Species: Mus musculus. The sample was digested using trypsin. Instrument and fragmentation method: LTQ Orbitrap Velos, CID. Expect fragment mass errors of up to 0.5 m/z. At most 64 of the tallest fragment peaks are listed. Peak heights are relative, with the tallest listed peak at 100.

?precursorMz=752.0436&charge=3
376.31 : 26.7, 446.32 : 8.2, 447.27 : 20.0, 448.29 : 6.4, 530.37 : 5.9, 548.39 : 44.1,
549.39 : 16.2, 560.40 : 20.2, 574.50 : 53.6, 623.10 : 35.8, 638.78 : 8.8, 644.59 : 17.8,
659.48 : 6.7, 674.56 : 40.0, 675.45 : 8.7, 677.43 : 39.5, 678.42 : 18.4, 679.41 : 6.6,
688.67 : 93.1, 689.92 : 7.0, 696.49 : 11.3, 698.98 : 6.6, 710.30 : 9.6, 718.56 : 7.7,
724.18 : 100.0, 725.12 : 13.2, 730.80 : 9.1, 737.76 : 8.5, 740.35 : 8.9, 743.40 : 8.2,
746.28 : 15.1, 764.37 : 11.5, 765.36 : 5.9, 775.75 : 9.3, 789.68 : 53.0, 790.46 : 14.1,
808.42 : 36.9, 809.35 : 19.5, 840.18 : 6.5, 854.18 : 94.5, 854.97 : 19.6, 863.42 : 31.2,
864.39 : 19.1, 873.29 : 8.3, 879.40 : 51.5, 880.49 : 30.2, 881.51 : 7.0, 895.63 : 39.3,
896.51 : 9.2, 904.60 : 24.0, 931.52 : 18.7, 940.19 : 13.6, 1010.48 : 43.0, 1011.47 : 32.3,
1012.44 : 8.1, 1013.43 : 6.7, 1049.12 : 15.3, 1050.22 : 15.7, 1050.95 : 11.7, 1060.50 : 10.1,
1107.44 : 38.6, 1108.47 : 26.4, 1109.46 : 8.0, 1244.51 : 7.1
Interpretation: [+229.1629]-GEYQGVFHC[+125.0477]AMETAK[+229.1629] [almost certain]
Monoisotopic mass: 2253.0964 Da
Precursor mass error: +5.6 ppm
Backbone bonds with an ion: 10 of 14
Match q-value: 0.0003
Source protein: Mitochondrial dicarboxylate carrier (Slc25a10, Q9QZD8)
Position in protein: 231-245
Residues the ladder does not order: G1-G5
Annotation: {"y1": 376.31, "y2": 447.27, "y2 13C": 448.29, "y3-H2O": 530.37, "y3": 548.39, "y3 13C": 549.39, "b8(2+)": 574.50, "y8(2+)": 623.10, "y4-H2O": 659.48, "y4": 677.43, "y4 13C": 678.42, "b9(2+)": 688.67, "y9(2+)": 696.49, "b10(2+)": 724.18, "b5": 764.37, "b11(2+)": 789.68, "y5": 808.42, "y5 13C": 809.35, "b12(2+)": 854.18, "b6": 863.42, "b6 13C": 864.39, "y6": 879.40, "y6 13C": 880.49, "b13(2+)": 904.60, "b14(2+)": 940.19, "b7": 1010.48, "b7 13C": 1011.47, "y7": 1107.44, "y7 13C": 1108.47, "y8": 1244.51}